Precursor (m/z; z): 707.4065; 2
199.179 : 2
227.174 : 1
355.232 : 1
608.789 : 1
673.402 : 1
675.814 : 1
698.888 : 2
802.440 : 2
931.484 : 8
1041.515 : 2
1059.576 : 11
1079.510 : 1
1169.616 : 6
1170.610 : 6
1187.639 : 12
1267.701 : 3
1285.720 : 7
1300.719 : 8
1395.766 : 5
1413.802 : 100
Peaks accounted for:
mz,ion
673.40,y5
802.44,y6
931.48,y7
1059.58,y8
1187.64,y9
1300.72,y10
227.17,b2
355.23,b3
1267.70,b10
1169.62,y9-H2O
1170.61,y9-NH3
199.18,a2
698.89,parent-NH3^2
1413.80,parent
Peptide: ILQKEEEQLRK (very high, 99%)
Modified residues: none | Monoisotopic mass: 1412.7987 Da | Share of listed intensity explained: 90% | Protein match: Regulatory protein zeste (z, P09956) | Order not fixed by the main ion series: E7-R10

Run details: The sample comes from Drosophila melanogaster. Sample details: strain: S2 cells; material: nuclear extract; extract: immunoprecipitation eluate. Proteins were subjected to digestion with trypsin. MS instrument: Orbitrap Fusion Lumos.